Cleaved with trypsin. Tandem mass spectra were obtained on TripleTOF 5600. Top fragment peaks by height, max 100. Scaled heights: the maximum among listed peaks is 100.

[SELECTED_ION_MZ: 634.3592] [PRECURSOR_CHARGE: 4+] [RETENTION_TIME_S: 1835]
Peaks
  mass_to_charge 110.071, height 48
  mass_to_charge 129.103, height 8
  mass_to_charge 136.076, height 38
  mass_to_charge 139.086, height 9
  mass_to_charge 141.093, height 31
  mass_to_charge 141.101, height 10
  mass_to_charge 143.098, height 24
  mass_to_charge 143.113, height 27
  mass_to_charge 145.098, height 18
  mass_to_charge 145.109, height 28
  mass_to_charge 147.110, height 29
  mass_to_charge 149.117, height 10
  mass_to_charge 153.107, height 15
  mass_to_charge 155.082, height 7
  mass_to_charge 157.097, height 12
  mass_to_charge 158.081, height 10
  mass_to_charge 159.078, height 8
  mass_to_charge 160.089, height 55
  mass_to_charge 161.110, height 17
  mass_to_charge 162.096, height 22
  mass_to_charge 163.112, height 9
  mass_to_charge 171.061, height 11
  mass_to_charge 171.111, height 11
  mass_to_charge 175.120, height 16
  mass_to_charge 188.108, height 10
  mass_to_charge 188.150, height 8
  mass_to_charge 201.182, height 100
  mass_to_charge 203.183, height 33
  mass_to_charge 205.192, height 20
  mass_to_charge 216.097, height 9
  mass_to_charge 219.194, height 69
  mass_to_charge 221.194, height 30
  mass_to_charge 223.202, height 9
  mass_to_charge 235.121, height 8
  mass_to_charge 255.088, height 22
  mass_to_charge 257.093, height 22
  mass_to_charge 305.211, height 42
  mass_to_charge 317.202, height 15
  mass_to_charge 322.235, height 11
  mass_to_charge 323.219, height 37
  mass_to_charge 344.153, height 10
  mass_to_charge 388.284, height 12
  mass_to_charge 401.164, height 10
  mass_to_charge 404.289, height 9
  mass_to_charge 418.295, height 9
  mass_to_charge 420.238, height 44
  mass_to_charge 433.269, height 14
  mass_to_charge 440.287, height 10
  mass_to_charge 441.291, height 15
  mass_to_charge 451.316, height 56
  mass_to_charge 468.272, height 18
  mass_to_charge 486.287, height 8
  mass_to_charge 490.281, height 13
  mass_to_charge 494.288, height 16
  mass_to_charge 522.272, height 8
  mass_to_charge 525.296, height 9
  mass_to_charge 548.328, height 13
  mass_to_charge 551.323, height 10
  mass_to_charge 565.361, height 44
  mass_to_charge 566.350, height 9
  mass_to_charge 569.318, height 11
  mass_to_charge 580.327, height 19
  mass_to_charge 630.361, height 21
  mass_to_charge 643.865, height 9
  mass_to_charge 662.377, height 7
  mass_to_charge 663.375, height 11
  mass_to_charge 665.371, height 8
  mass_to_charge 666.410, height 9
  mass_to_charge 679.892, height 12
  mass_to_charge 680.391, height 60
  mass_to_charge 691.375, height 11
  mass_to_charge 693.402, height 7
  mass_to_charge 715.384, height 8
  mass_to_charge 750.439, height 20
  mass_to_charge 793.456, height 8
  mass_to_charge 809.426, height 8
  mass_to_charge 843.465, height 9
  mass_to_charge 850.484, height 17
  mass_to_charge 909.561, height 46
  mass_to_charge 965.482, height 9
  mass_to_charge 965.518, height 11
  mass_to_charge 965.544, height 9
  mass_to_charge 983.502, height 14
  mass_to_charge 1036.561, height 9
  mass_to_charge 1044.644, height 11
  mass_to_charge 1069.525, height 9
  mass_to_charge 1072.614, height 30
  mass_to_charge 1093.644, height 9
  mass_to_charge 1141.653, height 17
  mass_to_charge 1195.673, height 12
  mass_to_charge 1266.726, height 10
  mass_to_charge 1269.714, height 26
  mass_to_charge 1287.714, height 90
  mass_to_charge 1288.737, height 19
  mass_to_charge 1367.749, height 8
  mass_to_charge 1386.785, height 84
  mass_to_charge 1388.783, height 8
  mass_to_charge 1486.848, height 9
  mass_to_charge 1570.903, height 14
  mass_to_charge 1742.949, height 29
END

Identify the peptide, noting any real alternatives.
  [iTRAQ8plex]-DGK[iTRAQ8plex]YSQVLANGLDNK[iTRAQ8plex] | 99%

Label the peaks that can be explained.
{"immonium Y": 136.076, "intact tag": 305.211, "b1": 420.238, "y1": 451.316, "y2-NH3": 548.328, "y2": 565.361, "b5^2": 580.327, "y3-H2O": 662.377, "y10-NH3^2": 679.892, "y3": 680.391, "b8^2": 750.439, "y5": 850.484, "b3": 909.561, "b4": 1072.614, "b5-H2O": 1141.653, "b6-H2O": 1269.714, "b6": 1287.714, "b7": 1386.785, "b9": 1570.903}